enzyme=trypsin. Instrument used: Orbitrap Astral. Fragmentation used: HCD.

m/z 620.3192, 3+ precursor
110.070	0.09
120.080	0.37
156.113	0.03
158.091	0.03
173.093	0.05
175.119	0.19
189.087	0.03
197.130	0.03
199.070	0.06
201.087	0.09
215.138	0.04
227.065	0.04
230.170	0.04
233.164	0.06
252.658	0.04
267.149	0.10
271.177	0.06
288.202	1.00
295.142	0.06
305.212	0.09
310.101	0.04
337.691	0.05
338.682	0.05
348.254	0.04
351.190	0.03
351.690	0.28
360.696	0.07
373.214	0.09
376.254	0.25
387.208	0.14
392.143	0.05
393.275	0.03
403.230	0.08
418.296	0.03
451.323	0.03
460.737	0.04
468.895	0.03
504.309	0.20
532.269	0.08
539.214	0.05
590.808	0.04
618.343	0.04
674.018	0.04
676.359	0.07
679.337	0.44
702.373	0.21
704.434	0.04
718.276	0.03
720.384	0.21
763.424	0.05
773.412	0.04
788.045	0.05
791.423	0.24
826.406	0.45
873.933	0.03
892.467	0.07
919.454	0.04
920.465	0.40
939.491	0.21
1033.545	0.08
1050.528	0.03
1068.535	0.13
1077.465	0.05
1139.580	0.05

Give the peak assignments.
175.119 = y1 +R, 288.202 = y2 +I, 403.230 = y3 +D, 532.269 = y4 +E, 679.337 = y5 +F, 826.406 = y6 +F, 939.491 = y7 +L, 1068.535 = y8 +E, 1139.580 = y9 +A, 376.254 = b1 +[+304.2071]-A, 504.309 = b2 +Q, 720.384 = b4 +DT, 791.423 = b5 +A, 920.465 = b6 +E, 1033.545 = b7 +L, 158.091 = y1-NH3, 271.177 = y2-NH3, 1050.528 = y8-H2O, 702.373 = b4-H2O, 773.412 = b5-H2O, 348.254 = a1, 763.424 = a5, 892.467 = a6, 173.093 = int TA, 201.087 = int AE, 267.149 = int FF-CO, 295.142 = int FF, 392.143 = int FED, 539.214 = int FFED, 120.080 = imm F, 305.212 = intact tag

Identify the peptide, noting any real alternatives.
[+304.2071]-AQDTAELFFEDIR
Probability: 99%
Alternatives: n/a

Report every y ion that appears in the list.
y1, y2, y3, y4, y5, y6, y7, y8 and y9.

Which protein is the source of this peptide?
Long-chain specific acyl-CoA dehydrogenase, mitochondrial (ACADL, P28330), residues 255 to 267.

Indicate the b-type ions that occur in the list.
b1, b2, b4, b5, b6 and b7.